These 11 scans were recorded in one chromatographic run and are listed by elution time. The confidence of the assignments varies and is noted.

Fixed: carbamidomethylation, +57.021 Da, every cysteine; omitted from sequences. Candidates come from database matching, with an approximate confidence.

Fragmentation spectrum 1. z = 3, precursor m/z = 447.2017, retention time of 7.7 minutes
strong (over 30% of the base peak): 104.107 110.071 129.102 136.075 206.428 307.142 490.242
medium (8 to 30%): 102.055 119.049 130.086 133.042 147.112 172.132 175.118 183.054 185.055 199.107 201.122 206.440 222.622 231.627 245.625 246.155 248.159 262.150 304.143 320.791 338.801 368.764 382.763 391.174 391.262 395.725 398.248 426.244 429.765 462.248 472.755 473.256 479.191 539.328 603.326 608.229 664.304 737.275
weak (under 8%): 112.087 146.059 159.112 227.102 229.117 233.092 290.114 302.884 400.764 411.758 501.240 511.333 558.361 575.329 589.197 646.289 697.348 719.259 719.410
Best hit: RM[+15.9949]SVIEEGDCK (confidence 99%)
Formula: C52H90N16O21S2
From protein: Glycogen phosphorylase, brain form (Pygb, Q8CI94)
Fragment assignments: imm(E) = 102.06; imm(R-NH3) = 112.09; y1-H2O = 129.10; y1-NH3 = 130.09; imm(C(cam)) = 133.04; y1 = 147.11; b4^2+ = 245.63; y2-NH3 = 290.11; b2 = 304.14; y2 = 307.14; b3 = 391.17; b4-CH4SO = 426.24; a4 = 462.25; y4 = 479.19; b4 = 490.24; b5-CH4SO = 539.33; a5 = 575.33; b5 = 603.33; y5 = 608.23; y6-H2O = 719.26; y6 = 737.28

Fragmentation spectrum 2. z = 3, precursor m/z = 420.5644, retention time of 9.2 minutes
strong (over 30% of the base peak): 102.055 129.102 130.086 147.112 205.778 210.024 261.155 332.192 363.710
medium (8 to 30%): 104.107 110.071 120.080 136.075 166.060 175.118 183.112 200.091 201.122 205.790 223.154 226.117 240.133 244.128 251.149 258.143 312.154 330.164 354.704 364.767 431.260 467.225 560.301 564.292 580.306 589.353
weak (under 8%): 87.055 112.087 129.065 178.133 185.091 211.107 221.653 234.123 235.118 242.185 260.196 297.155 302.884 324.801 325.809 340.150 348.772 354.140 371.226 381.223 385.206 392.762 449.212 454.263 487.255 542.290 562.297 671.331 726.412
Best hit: IKEVTEEVANK (confidence 99%)
Formula: C54H94N14O20
From protein: Mitofusin-1 (Mfn1, Q811U4)
Fragment assignments: imm(N) = 87.06; imm(E) = 102.06; y1-H2O = 129.10; y1-NH3 = 130.09; y1 = 147.11; b2 = 242.19; y2-NH3 = 244.13; y2 = 261.16; EVT-H2O internal = 312.15; EVT internal = 330.16; y3 = 332.19; b3 = 371.23; y4 = 431.26; y5-H2O = 542.29; y5 = 560.30; y6-H2O = 671.33

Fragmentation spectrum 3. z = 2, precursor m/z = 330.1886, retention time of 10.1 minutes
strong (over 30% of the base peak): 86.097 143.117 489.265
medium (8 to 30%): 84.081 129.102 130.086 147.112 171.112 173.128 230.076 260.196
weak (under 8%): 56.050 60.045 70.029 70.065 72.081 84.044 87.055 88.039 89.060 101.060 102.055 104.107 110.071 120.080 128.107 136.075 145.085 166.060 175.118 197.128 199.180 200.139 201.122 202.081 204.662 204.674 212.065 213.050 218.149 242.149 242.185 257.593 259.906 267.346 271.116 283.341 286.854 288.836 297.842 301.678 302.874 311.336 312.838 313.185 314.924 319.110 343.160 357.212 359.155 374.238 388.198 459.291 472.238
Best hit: GLDLGGK (confidence 25%); IGGSPTK (confidence 20%)
The fragments do not clearly separate these candidates.
Fragment assignments, taking the likeliest candidate: imm(K-NH3) = 84.08; imm(L/I) = 86.10; imm(D) = 88.04; y1-H2O = 129.10; y1-NH3 = 130.09; a2 = 143.12; y1 = 147.11; b2 = 171.11; y6^2+ = 301.68; DLGG internal = 343.16; y4-NH3 = 357.21; y4 = 374.24; y5-NH3 = 472.24; y5 = 489.27

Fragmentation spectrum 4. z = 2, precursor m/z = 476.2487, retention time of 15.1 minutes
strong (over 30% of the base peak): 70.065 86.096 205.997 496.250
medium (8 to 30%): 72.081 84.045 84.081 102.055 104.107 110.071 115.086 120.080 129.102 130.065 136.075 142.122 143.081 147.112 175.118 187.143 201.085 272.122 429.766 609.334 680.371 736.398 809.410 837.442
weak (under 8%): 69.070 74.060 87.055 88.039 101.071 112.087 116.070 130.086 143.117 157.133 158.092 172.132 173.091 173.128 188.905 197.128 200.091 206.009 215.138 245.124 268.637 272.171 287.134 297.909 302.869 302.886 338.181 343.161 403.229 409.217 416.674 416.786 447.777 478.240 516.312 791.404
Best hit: AAEAISFSR (confidence 99%)
Formula: C41H66N12O14
From protein: Mitochondrial inner membrane m-AAA protease component paraplegin (Spg7, Q3ULF4)
Fragment assignments: imm(E-H2O) = 84.05; imm(L/I) = 86.10; imm(E) = 102.06; imm(R-NH3) = 112.09; a2 = 115.09; imm(F) = 120.08; b2 = 143.08; y1-NH3 = 158.09; AE-CO internal = 173.09; y1 = 175.12; AE internal = 201.09; y2-NH3 = 245.12; b3 = 272.12; b4 = 343.16; y3 = 409.22; y4-H2O = 478.24; y4 = 496.25; y5 = 609.33; y6 = 680.37; y7-H2O = 791.40; y7 = 809.41

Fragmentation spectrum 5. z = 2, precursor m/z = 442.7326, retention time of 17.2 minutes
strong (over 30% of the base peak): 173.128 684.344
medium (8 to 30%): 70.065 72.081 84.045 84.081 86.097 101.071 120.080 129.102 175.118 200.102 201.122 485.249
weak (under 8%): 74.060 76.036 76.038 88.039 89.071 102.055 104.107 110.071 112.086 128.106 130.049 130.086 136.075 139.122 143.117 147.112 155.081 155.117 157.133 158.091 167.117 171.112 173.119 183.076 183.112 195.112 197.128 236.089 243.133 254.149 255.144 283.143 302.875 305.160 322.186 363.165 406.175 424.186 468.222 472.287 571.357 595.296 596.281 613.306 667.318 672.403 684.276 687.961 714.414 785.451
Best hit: TVAQYFR (confidence 99%)
Formula: C41H61N11O11
From protein: Protein argonaute-3 (Ago3, Q8CJF9)
Fragment assignments: imm(V) = 72.08; a1 = 74.06; imm(Q-NH3) = 84.05; imm(Q) = 101.07; imm(R-NH3) = 112.09; imm(F) = 120.08; imm(Y) = 136.08; VA-CO internal = 143.12; y1-NH3 = 158.09; VA internal = 171.11; a2 = 173.13; y1 = 175.12; b2-H2O = 183.11; AQ internal = 200.10; b2 = 201.12; b3-H2O = 254.15; y2-NH3 = 305.16; y2 = 322.19; AQY internal = 363.17; y3-NH3 = 468.22; y3 = 485.25; y4-H2O = 595.30; y4-NH3 = 596.28; y4 = 613.31; y5-NH3 = 667.32; y5 = 684.34

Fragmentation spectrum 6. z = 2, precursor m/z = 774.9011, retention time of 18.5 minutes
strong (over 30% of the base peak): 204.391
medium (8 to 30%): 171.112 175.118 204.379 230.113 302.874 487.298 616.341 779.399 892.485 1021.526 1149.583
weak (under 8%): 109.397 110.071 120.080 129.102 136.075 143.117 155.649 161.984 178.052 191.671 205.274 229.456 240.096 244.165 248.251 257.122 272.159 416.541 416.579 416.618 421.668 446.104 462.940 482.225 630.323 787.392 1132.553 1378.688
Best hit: VATQQEIYEAQLR (confidence 99%)
Formula: C67H109N19O23
From protein: RING finger protein 207 (Rnf207, Q3V3A7)
Fragment assignments: imm(Y) = 136.08; a2 = 143.12; b2 = 171.11; y1 = 175.12; TQ internal = 230.11; a3 = 244.17; QQ internal = 257.12; b3 = 272.16; y4 = 487.30; y5 = 616.34; y10-H2O^2+ = 630.32; y6 = 779.40; y7 = 892.49; y8 = 1021.53; y9-NH3 = 1132.55; y9 = 1149.58; y11 = 1378.69

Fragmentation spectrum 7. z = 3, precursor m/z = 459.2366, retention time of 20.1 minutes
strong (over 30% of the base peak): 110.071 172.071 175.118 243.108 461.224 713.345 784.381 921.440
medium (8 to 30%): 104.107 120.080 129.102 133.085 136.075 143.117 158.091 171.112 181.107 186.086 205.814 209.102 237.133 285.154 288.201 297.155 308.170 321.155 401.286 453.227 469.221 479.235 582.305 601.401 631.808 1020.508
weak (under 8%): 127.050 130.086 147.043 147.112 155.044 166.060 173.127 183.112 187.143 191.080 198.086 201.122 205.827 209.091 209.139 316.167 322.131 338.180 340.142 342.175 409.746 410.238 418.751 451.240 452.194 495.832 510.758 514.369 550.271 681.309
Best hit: LGNAVHAMIMYR (confidence 99%)
Formula: C60H98N18O15S2
From protein: Carnitine O-palmitoyltransferase 1, muscle isoform (Cpt1b, Q924X2)
Fragment assignments: imm(H) = 110.07; imm(Y) = 136.08; a2 = 143.12; y1-NH3 = 158.09; b2 = 171.11; GN internal = 172.07; y1 = 175.12; HA-CO internal = 181.11; NA internal = 186.09; HA internal = 209.10; VH-CO internal = 209.14; VH internal = 237.13; GNA internal = 243.11; b3 = 285.15; AVH internal = 308.17; AMI internal = 316.17; y2-NH3 = 321.16; y2 = 338.18; HAM internal = 340.14; GNAV internal = 342.18; y3-NH3 = 452.19; HAMI internal = 453.23; y7^2+ = 461.22; y3 = 469.22; y8^2+ = 510.76; y4 = 582.31; y11^2+ = 631.81; y5 = 713.35; y6 = 784.38; y7 = 921.44; y8 = 1020.51

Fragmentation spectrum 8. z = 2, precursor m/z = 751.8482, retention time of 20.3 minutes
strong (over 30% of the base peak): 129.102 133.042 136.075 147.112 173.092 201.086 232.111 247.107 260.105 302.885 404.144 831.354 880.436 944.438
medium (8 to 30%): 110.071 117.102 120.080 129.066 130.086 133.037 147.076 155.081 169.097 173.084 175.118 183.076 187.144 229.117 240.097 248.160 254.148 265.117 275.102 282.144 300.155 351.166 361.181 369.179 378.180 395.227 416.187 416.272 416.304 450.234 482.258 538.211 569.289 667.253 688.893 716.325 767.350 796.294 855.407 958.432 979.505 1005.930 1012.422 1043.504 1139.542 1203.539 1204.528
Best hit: EAVCVIDM[+15.9949]SSFTK (confidence 99%)
Formula: C63H103N15O23S2
From protein: Pyruvate dehydrogenase phosphatase regulatory subunit, mitochondrial (Pdpr, Q7TSQ8)
Fragment assignments: imm(F) = 120.08; y1-H2O = 129.10; y1-NH3 = 130.09; imm(C(cam)) = 133.04; y1 = 147.11; a2 = 173.09; b2-H2O = 183.08; b2 = 201.09; y2 = 248.16; b3-H2O = 282.14; b3 = 300.16; y3 = 395.23; y7^2+ = 416.19; y4 = 482.26; y5 = 569.29; y6 = 716.33; y7-CH4SO = 767.35; y7 = 831.35; y8-CH4SO = 880.44; y8 = 944.44; y9-CH4SO = 979.51; y9 = 1043.50; y10-CH4SO = 1139.54; y10 = 1203.54

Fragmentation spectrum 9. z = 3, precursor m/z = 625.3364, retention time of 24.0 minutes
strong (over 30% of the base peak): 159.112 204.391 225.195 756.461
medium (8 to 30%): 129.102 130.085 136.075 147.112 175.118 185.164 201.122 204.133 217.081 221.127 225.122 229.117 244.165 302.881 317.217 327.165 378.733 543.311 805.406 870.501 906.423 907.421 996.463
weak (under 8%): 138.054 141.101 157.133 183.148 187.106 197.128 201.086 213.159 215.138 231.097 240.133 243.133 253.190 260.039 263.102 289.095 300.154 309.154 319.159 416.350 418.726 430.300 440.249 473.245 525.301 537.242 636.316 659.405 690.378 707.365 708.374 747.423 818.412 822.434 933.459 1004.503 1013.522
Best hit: KEALTFDQANPTQILGK (confidence 99%)
Formula: C83H136N22O27
From protein: Phospholipase A-2-activating protein (Plaa, P27612)
Fragment assignments: y1-H2O = 129.10; y1-NH3 = 130.09; y1 = 147.11; y3^2+ = 159.11; y2-NH3 = 187.11; y2 = 204.13; b2-H2O = 240.13; PTQ-H2O internal = 309.15; y3 = 317.22; PTQ internal = 327.17; y7^2+ = 378.73; y4 = 430.30; PTQI internal = 440.25; b5-H2O = 525.30; b5 = 543.31; y6 = 659.41; b6 = 690.38; y7 = 756.46; b7 = 805.41; y8 = 870.50; b8 = 933.46; b9 = 1004.50

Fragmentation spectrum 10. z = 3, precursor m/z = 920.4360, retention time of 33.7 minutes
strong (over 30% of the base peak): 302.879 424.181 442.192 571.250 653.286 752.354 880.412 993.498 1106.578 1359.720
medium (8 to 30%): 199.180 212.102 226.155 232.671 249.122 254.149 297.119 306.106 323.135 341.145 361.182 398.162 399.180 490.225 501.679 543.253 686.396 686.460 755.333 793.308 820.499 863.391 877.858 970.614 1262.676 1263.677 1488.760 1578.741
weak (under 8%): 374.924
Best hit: unidentified

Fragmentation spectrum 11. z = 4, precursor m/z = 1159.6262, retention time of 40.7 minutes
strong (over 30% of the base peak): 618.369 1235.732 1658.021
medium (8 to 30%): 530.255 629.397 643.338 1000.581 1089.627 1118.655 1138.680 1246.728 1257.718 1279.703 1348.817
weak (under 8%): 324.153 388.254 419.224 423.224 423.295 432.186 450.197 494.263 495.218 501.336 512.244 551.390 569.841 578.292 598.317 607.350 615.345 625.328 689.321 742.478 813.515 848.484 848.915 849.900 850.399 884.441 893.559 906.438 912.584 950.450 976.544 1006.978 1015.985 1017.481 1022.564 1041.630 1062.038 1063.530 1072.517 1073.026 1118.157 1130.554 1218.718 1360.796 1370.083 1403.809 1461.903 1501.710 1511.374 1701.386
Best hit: unknown

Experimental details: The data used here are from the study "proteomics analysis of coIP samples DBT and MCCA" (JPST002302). Biological source: Mus musculus. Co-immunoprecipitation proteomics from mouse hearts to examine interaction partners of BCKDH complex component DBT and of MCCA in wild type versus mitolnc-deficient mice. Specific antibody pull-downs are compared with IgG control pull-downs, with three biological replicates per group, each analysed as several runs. The sample: genotype: wild type; treatment: anti-DBT antibody pull-down. Cleaved with trypsin. Tandem mass spectra were obtained on Q Exactive by means of HCD fragmentation.